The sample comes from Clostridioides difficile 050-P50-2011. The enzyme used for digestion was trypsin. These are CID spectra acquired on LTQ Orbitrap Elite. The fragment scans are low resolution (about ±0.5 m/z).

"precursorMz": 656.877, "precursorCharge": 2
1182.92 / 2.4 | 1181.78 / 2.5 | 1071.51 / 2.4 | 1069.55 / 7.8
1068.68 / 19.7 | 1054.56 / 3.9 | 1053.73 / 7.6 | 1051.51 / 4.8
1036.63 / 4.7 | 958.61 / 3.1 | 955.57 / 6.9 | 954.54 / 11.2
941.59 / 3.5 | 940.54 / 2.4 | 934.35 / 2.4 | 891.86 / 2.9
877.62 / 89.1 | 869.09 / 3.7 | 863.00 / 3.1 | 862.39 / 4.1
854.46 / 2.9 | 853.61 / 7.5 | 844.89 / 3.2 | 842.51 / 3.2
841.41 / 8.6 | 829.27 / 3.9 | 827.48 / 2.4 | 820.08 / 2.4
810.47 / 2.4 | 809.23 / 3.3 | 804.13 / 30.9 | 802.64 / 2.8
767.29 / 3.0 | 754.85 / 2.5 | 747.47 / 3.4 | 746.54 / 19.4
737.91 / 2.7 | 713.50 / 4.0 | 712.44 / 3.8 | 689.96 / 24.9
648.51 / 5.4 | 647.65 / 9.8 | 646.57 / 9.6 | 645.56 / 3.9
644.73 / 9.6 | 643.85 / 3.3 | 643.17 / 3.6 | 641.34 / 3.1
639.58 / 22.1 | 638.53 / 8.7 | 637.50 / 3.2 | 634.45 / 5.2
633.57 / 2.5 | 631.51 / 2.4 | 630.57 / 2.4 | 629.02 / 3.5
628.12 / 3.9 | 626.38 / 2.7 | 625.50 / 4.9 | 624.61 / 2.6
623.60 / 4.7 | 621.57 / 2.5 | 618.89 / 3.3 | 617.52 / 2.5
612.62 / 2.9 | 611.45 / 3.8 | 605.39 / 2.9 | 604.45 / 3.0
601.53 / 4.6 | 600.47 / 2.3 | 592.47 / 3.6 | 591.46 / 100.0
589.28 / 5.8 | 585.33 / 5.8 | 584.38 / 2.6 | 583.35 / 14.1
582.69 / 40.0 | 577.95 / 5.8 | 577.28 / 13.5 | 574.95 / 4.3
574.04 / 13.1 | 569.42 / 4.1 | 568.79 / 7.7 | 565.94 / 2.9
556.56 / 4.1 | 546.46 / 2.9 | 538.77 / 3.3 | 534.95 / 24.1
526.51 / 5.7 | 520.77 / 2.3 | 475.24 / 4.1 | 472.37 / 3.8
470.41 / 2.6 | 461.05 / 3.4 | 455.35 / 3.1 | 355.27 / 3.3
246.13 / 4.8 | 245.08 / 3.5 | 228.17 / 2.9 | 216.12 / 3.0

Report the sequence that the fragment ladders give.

Neutral precursor mass: 1311.739 Da, from m/z 656.877 at charge 2+.

y series, C-terminal end first, starting from the mass of water plus a proton (19.018):
y2 245.08: +226.06 = maybe E + P, or L/I + L/I; order not shown
y4 472.37: +227.29 = maybe A + R, or K/Q + V, or L/I + N; order not shown
y 958.61: +486.24 = a gap of unknown composition
y 1071.51: +112.90 = L/I
The whole peptide (MH+) lies 241.24 above the last y ion, matching maybe K/Q + L/I; order not shown

Reading the b ions from the N-terminus, with a proton (1.007) as the start:
b 355.27: +354.26 = a gap of unknown composition
b 583.35: +228.08 = maybe D + L/I, or E + V, or M + P, or N + N; order not shown
b 841.41: +258.06 = a gap consistent with E + E
b 954.54: +113.13 = L/I
b 1068.68: +114.14 = N
b 1181.78: +113.10 = L/I
From the last b ion to the whole peptide (MH+ - H2O): 112.96 = L/I

The steps fix [241.24]L[228.08][258.06]LNLL, where a mass stands for residues that they leave open. L = Leu or Ile.

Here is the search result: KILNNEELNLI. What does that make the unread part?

241.24 = KI (calculated 241.179)
228.08 = NN (calculated 228.086)
258.06 = EE (calculated 258.085)
Total: 1311.740 Da calculated, 1311.739 Da from the precursor.

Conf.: 0.99
Assignments:
mz,ion
245.08,y2
355.27,b3
472.37,y4
534.95,b9^2+
583.35,b5
591.46,b10^2+
647.65,precursor-H2O^2+
841.41,b7
842.51,b7 13C
940.54,y8-H2O
954.54,b8
955.57,b8 13C
958.61,y8
1051.51,b9-NH3
1068.68,b9
1069.55,b9 13C
1071.51,y9
1181.78,b10